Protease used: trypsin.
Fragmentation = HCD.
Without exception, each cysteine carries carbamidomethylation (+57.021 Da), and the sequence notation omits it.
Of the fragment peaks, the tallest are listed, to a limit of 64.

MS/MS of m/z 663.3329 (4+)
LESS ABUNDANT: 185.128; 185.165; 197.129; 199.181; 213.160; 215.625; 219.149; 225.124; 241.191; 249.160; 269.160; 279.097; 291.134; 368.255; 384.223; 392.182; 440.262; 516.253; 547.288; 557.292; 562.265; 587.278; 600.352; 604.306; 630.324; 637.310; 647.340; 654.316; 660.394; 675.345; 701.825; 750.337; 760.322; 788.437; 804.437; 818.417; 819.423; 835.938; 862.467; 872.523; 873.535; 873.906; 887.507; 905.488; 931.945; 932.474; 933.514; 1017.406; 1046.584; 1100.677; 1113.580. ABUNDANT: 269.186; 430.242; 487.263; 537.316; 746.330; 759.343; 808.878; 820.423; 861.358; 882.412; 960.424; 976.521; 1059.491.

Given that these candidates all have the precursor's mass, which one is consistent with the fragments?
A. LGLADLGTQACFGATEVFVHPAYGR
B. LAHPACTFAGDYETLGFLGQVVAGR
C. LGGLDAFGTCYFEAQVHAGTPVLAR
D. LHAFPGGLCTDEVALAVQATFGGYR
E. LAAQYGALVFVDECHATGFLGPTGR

Answer: E

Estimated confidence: confident
Fragment ions: 430.242 -> y4; 215.625 -> y4^2; 487.263 -> y5 +G; 600.352 -> y6 +L; 804.437 -> y8 +GF; 905.488 -> y9 +T; 976.521 -> y10 +A; 1113.580 -> y11 +H; 557.292 -> y11^2; 637.310 -> y12^2 +C; 701.825 -> y13^2 +E; 759.343 -> y14^2 +D; 808.878 -> y15^2 +V; 882.412 -> y16^2 +F; 931.945 -> y17^2 +V; 185.128 -> b2 +LA; 384.223 -> b4 +AQ; 547.288 -> b5 +Y; 604.306 -> b6 +G; 675.345 -> b7 +A; 788.437 -> b8 +L; 887.507 -> b9 +V; 750.337 -> y14-H2O^2; 873.906 -> y16-NH3^2; 587.278 -> b6-NH3; 185.165 -> LV-CO internal; 213.160 -> LV internal